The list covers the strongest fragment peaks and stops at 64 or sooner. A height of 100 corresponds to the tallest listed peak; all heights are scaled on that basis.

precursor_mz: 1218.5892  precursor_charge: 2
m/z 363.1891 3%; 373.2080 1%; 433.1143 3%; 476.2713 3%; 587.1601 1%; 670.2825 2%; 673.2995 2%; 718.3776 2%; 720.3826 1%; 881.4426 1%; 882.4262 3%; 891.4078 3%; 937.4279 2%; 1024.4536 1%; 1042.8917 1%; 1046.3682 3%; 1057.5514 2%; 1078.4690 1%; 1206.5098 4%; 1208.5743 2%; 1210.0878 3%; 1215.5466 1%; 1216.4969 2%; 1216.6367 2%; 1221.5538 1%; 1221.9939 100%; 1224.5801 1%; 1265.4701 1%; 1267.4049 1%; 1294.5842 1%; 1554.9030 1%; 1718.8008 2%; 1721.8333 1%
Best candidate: HSNVAEAIDDYGVLAYPFTPEK 60%
Measured neutral mass: 2435.164 Da
Fragment ions: {"y3 +PEK": 373.2080, "y6 +PFT": 718.3776, "y7 +Y": 881.4426, "b9": 937.4279, "b16": 1718.8008, "prec-NH3++": 1210.0878}

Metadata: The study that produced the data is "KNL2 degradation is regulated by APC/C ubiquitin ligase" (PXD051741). This one is from Arabidopsis thaliana. The sample: extract: IgG bead affinity purification, in-gel tryptic digest. Digested with trypsin. For these measurements the instrument was maXis.